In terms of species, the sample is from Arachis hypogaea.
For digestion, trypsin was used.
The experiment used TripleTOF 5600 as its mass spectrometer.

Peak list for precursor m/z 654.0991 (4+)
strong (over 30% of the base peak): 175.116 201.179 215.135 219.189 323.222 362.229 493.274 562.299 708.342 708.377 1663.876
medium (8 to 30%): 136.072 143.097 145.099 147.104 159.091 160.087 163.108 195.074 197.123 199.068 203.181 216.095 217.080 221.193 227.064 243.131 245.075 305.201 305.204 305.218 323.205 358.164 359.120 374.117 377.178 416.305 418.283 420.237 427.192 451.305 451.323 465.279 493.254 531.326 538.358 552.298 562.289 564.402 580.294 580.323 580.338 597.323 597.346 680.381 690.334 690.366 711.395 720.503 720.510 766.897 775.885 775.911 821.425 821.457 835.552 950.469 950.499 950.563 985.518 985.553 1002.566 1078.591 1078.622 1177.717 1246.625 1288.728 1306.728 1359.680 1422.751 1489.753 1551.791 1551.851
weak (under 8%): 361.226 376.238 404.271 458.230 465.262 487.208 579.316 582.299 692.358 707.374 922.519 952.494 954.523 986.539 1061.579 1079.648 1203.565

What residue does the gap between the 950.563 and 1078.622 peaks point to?
The gap comes to 128.059. The residue that fits is glutamine (Q), residue mass 128.059.

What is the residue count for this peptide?
The peptide has 17 residues.

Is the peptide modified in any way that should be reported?
Yes (an iTRAQ 8-plex tag on the N-terminus and an iTRAQ 8-plex tag on K16).

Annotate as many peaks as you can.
{"175.116": "y_1", "720.503": "y_3", "950.563": "y_5", "1078.622": "y_6", "1306.728": "y_8", "775.911": "y_10^2", "1663.876": "y_11", "362.229": "b_1", "493.274": "b_2", "708.377": "b_4", "821.457": "b_5", "950.499": "b_6", "1061.579": "y_6-NH3", "580.338": "y_7-H2O^2", "1288.728": "y_8-H2O", "766.897": "y_10-H2O^2", "562.299": "b_3-H2O", "690.366": "b_4-H2O", "465.279": "a_2", "358.164": "internal LED", "359.120": "internal QDD", "374.117": "internal EDE", "487.208": "internal ELED"}

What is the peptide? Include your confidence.
[+304.2054]-GMSQLELEDEVQDDLK[+304.2054]R (firm, 99%)

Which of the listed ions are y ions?
y1, y3, y5, y6, y8, y10 and y11.

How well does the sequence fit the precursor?
By calculation the m/z is 654.0967, which means an error of +3.7 ppm.